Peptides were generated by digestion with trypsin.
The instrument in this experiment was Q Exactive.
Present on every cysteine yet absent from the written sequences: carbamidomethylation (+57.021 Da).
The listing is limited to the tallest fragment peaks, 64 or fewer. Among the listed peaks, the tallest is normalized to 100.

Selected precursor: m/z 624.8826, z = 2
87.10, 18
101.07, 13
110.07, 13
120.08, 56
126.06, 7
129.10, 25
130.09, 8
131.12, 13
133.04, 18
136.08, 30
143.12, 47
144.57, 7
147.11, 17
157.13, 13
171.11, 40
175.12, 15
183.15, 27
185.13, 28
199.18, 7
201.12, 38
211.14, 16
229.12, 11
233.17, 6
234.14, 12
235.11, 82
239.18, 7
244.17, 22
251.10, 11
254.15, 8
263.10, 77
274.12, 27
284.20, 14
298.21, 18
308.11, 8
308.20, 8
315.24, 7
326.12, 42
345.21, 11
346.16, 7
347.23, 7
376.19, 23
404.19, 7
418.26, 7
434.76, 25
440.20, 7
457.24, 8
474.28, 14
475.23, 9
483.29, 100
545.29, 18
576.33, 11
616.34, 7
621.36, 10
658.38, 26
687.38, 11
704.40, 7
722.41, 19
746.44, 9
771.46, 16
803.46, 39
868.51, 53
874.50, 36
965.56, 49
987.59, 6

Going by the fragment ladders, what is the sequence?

The precursor at m/z 624.8826 with charge 2+ has a neutral mass of 1247.751 Da.

Here is the y series, read from the C-terminus and starting from water plus a proton (19.018):
y1 147.11: +128.09 = K
y2 244.17: +97.06 = P
y3 345.21: +101.04 = T
y5 545.29: +200.08 = perhaps A + E (order unknown)
y6 658.38: +113.09 = L/I
y7 771.46: +113.08 = L/I
y8 868.51: +97.05 = P
y9 965.56: +97.05 = P
Whole peptide (MH+) minus the last y ion: 283.20 = a stretch of undetermined residues

From the N-terminus, the b series, with one proton (1.007) as its origin:
b2 171.11: +170.10 = perhaps A + V, or G + L/I (order unknown)
b3 284.20: +113.09 = L/I

Partial sequence: <gap 170.10>LPPLL<gap 200.08>TPK. Read L as L or I.

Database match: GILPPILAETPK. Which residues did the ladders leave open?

Gap 170.10 -> GI (170.106)
Gap 200.08 -> AE (200.080)
Whole peptide: calculated 1247.749 Da, measured 1247.751.

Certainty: 99%
Explained peaks: y(9)(2+) = 483.29, y(8) = 868.51, y(9) = 965.56, a(2) = 143.12, b(2) = 171.11, y(6) = 658.38, y(1)-H2O = 129.10, y(8)(2+) = 434.76, y(2) = 244.17, y(5) = 545.29, ILA internal = 298.21, y(1) = 147.11, y(7) = 771.46, b(3) = 284.20, y(9)-H2O(2+) = 474.28, y(3) = 345.21, PPILAE internal = 621.36, y(1)-NH3 = 130.09, LPP internal = 308.20, b(10)-H2O = 987.59